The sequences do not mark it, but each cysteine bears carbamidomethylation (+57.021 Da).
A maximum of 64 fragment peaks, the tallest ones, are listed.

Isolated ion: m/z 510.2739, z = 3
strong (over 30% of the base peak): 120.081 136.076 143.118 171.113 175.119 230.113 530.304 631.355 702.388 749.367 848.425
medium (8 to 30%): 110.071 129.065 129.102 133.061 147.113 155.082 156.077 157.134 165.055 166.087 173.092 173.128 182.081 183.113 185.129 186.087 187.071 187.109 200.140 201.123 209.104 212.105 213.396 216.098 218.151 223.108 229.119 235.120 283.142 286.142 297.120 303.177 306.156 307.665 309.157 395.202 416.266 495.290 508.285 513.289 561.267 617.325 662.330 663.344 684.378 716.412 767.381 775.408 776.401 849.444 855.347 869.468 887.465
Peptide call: LATQVEGQATNLQR (secure, 99%)
Modifications: none
Formula: C63H109N21O23
Precursor mass error: -0.4 ppm
Matched intensity: 26%
Backbone bonds with an ion: 8 of 13
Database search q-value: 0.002
Protein's organism: Homo sapiens
Measured neutral mass: 1527.800 Da
Peaks accounted for: {"y5": 631.355, "y4": 530.304, "y6": 702.388, "y1": 175.119, "a2": 157.134, "y3": 416.266, "b2": 185.129, "y8": 887.465, "y6-H2O": 684.378, "y2": 303.177, "y8-H2O": 869.468, "b5-H2O": 495.290, "y5-NH3++": 307.665}

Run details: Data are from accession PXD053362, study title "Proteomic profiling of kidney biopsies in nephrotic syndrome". The sample was obtained from Homo sapiens. Conditions of this sample: material: laser-microdissected kidney biopsy tissue (FFPE); clinical group: idiopathic nephrotic syndrome. Enzymatic digestion was performed using trypsin. Peptides were fragmented with HCD and the spectra were recorded on Orbitrap Exploris 480.